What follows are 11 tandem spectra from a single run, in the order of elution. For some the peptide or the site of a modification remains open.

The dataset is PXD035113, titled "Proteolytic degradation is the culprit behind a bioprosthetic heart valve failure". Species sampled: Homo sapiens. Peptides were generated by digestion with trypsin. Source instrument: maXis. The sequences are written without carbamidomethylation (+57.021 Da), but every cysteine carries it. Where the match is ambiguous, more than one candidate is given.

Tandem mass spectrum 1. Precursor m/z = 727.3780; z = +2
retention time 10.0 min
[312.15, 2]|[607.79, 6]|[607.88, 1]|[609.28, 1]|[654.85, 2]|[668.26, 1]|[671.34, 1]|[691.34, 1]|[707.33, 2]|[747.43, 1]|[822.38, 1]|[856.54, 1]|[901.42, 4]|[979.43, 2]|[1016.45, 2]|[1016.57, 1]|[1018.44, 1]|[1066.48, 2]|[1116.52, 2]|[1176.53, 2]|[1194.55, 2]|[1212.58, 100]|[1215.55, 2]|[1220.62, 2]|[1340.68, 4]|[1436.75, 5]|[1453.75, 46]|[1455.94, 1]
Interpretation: LKPVDGHCALESK
How sure: 0.99
Share of listed intensity explained: 82%
Fragment assignments: y6 = 707.33; b7 = 747.43; y8 = 901.42; y9 = 1016.45; y11-H2O = 1194.55; y11 = 1212.58; b11 = 1220.62; y12 = 1340.68; p = 1453.75

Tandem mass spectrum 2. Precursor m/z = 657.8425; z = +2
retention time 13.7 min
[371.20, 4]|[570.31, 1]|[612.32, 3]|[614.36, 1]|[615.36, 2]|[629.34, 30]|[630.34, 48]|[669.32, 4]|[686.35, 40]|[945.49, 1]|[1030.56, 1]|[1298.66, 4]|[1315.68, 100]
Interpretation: RVDTVDPPYPR
How sure: 0.60
Fragment assignments: b3 = 371.20; y5-NH3 = 612.32; y5 = 629.34; b6-NH3 = 669.32; b6 = 686.35

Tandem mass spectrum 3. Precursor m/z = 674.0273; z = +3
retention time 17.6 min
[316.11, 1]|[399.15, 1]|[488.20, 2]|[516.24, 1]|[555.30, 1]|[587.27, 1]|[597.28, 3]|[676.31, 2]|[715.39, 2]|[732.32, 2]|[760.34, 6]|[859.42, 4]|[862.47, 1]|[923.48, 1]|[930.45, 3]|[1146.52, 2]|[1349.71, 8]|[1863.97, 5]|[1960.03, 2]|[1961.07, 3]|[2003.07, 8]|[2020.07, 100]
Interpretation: RPALNYPVYGETTQVRR
How sure: 0.60
Fragment assignments: b6 = 715.39; b16^2 = 923.48; y16 = 1863.97; p = 2020.07
Probable second peptide in the scan: AEDTAVYYCVR (2+), giving b3 = 316.11; b5 = 488.20; b6 = 587.27; y4 = 597.28; y5 = 760.34; y6 = 859.42; y7 = 930.45; y9 = 1146.52

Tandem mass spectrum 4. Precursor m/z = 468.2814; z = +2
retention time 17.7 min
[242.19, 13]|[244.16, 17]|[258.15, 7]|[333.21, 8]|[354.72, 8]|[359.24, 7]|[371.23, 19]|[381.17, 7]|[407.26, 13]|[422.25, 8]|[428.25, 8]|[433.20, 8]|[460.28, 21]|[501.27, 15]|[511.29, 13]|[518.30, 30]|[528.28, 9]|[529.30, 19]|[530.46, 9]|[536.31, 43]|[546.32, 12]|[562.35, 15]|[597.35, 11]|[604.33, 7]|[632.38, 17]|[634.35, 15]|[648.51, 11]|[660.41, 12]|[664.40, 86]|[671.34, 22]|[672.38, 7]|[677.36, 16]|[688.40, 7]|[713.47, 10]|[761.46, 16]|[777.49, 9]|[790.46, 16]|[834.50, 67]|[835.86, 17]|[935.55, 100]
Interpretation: TGLKEFLK
How sure: 0.99
Share of listed intensity explained: 58%
Fragment assignments: y2-H2O = 242.19; a3 = 244.16; internal LKE = 371.23; y3 = 407.26; internal GLKE = 428.25; b5-H2O = 511.29; y4-H2O = 518.30; b5 = 529.30; y4 = 536.31; y5 = 664.40; y6 = 777.49; y7 = 834.50; p = 935.55

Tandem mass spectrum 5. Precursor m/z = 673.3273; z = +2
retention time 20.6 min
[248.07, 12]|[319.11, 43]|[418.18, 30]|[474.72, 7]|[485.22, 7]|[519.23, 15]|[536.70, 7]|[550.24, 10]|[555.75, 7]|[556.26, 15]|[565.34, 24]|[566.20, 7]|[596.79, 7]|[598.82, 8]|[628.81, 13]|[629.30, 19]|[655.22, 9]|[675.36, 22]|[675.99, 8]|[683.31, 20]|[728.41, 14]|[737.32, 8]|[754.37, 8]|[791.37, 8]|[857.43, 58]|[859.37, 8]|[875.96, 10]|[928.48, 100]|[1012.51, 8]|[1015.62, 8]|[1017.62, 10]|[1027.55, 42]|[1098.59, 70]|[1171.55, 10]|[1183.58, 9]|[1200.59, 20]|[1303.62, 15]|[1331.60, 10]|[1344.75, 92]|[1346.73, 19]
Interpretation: SCAVAEYGVYVK
How sure: 0.99
Share of listed intensity explained: 48%
Fragment assignments: b2 = 248.07; b3 = 319.11; b4 = 418.18; y5 = 565.34; y6 = 728.41; y7 = 857.43; y8 = 928.48; y9 = 1027.55; y10 = 1098.59

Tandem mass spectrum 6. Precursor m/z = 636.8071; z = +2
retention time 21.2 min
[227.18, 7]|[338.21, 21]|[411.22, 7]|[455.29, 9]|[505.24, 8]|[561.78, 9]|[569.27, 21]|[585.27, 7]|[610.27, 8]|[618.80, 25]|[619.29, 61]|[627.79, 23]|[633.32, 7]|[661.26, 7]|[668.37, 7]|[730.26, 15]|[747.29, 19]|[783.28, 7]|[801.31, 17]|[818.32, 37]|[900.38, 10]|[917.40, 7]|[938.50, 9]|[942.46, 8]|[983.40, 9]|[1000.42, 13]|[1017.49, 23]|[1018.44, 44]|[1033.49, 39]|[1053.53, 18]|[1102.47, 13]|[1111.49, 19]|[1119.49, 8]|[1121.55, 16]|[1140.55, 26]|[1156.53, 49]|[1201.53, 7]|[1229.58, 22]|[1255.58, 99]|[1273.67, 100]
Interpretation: VKYSGSKTDSSN
How sure: 0.60
Fragment assignments: b11-H2O^2 = 561.78; p-H2O^2 = 627.79; b10 = 1053.53; b11 = 1140.55; y11-NH3 = 1156.53

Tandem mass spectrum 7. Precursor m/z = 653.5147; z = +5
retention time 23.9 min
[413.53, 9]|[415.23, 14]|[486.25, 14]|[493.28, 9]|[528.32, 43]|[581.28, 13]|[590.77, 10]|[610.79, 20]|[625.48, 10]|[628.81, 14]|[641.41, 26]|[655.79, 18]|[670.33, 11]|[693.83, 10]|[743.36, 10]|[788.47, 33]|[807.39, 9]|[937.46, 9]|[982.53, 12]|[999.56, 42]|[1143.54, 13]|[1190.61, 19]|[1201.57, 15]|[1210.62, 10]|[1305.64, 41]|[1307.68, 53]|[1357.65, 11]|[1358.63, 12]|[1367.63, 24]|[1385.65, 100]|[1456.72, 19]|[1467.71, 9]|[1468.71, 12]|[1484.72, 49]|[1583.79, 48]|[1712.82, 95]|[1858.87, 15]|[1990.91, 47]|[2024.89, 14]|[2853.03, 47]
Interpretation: EIRKEEYGHNEVVEYDCNPNFIINGPK
How sure: 0.90
Share of listed intensity explained: 59%
Fragment assignments: y4 = 415.23; y5 = 528.32; b10^2 = 628.81; y7 = 788.47; y9-NH3 = 982.53; y9 = 999.56; a11 = 1357.65; b11-H2O = 1367.63; b11 = 1385.65; a12 = 1456.72; b12-NH3 = 1467.71; b12-NH3+i = 1468.71; b12 = 1484.72; b13 = 1583.79; b14 = 1712.82; b15-NH3 = 1858.87; b16 = 1990.91

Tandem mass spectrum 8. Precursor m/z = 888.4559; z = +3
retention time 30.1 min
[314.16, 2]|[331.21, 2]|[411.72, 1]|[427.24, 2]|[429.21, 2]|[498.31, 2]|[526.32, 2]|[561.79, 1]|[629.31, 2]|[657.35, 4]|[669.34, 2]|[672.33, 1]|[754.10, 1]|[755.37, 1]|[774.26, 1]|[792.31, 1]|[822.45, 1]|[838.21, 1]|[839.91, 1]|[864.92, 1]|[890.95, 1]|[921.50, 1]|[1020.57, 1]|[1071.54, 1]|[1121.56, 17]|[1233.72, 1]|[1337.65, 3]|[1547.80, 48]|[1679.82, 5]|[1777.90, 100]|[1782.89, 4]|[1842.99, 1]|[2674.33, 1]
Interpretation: TGPM(ox)KEINLAPDSSSVVVSGLM(ox)VATK
How sure: 0.60
Fragment assignments: y8^2 = 411.72; b7-H2O = 755.37; y8 = 822.45; y9 = 921.50; y10 = 1020.57; b10 = 1071.54

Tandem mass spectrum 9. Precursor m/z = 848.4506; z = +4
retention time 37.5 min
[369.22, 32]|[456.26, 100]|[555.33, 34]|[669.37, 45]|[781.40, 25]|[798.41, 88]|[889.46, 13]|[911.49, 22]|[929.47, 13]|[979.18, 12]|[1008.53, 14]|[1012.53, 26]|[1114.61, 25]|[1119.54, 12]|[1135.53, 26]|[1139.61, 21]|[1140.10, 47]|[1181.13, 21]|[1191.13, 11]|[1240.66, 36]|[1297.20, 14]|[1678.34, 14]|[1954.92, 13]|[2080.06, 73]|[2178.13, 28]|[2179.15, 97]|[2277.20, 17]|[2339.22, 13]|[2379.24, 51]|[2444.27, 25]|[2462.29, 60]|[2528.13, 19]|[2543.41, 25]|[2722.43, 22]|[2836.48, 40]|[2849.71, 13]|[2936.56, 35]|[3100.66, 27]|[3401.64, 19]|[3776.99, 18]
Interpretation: YEVSVYALKDTLTSRPAQGVVTTLENVSPPR
How sure: 0.90
Share of listed intensity explained: 67%
Fragment assignments: y3 = 369.22; y4 = 456.26; y5 = 555.33; y6 = 669.37; y7 = 798.41; y8 = 911.49; b27^3 = 979.18; y9 = 1012.53; b21^2 = 1139.61; b21^2+i = 1140.10; b22-H2O^2 = 1181.13; b23^2 = 1240.66; b24^2 = 1297.20; b19 = 2080.06; b20 = 2179.15; b22 = 2379.24; b23-H2O = 2462.29; b25 = 2722.43; b26 = 2836.48

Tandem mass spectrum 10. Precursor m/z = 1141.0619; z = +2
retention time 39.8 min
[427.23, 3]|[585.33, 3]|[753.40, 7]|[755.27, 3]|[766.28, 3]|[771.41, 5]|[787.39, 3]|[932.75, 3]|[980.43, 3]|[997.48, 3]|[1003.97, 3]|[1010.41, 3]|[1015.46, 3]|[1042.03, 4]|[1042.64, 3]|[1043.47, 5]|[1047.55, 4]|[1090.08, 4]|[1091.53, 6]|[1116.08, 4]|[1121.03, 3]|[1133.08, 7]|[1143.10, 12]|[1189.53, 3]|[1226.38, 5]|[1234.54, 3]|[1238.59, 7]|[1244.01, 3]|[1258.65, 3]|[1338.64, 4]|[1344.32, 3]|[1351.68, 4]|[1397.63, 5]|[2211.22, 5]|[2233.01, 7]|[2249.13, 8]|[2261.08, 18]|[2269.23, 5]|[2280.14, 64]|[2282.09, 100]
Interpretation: GLEWVSVIYSGGSTYYADSVK
How sure: 0.60
Fragment assignments: b7-H2O = 753.40; b7 = 771.41; y9-H2O = 1015.46; b9 = 1047.55; y12 = 1234.54; y13 = 1397.63

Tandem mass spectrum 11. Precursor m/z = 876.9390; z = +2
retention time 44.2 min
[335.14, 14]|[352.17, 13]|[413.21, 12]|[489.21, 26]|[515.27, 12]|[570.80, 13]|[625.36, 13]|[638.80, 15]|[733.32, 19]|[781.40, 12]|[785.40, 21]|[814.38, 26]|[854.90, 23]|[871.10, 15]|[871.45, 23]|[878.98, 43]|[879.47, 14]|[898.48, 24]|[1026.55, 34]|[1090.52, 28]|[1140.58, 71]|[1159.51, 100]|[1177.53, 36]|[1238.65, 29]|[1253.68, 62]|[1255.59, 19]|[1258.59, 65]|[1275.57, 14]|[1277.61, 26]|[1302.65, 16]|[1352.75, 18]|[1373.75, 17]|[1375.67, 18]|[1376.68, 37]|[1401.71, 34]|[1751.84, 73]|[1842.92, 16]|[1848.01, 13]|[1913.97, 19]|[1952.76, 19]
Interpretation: NVVNVHIFVSEYWF
How sure: 0.60
Fragment assignments: y2 = 352.17; b13-H2O^2 = 785.40; y8 = 1090.52; b11 = 1238.65; b12 = 1401.71